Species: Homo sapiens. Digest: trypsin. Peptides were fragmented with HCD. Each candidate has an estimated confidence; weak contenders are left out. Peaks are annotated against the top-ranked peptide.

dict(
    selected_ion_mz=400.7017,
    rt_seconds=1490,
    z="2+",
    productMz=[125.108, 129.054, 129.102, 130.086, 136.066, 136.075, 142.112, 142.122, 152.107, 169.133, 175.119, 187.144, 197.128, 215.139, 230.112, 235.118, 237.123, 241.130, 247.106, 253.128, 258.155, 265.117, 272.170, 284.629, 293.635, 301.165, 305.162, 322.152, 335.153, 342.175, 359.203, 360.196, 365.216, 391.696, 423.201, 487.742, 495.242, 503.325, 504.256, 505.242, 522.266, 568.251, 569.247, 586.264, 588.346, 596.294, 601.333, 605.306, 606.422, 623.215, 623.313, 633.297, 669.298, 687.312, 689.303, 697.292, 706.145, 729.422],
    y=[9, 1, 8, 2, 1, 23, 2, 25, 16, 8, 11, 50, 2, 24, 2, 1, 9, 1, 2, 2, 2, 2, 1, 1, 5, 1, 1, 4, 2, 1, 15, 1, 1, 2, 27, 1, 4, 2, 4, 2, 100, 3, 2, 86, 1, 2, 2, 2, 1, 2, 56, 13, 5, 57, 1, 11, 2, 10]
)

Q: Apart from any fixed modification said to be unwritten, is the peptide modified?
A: Yes, list oxidation on M5.

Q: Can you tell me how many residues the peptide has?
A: Peptide length = 6 residues.

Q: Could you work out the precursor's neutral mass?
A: Multiplying (m/z − 1.00728) by 2 gives a neutral mass of 799.389 Da.

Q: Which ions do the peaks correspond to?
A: 175.12: y1; 322.15: y2; 423.20: y3; 586.26: y4; 293.64: y4++; 687.31: y5; 215.14: b2; 258.16: y2-CH4SO; 359.20: y3-CH4SO; 522.27: y4-CH4SO; 568.25: y4-H2O; 284.63: y4-H2O++; 623.31: y5-CH4SO; 669.30: y5-H2O; 335.15: y5-H2O++; 197.13: b2-H2O; 187.14: a2; 391.70: p-H2O++; 237.12: int(TY-CO); 247.11: int(TY-H2O); 265.12: int(TY); 136.08: Imm-Y

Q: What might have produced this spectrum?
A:
- LTYTM(ox)R (very strong)

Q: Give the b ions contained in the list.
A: b2.

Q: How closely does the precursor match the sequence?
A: Calculation gives m/z 400.7022, hence an error of -1.2 ppm.

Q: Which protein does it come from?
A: U5 small nuclear ribonucleoprotein 40 kDa protein (SNRNP40, Q96DI7), residues 227 to 232.

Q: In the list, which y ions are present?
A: y1, y2, y3, y4 and y5.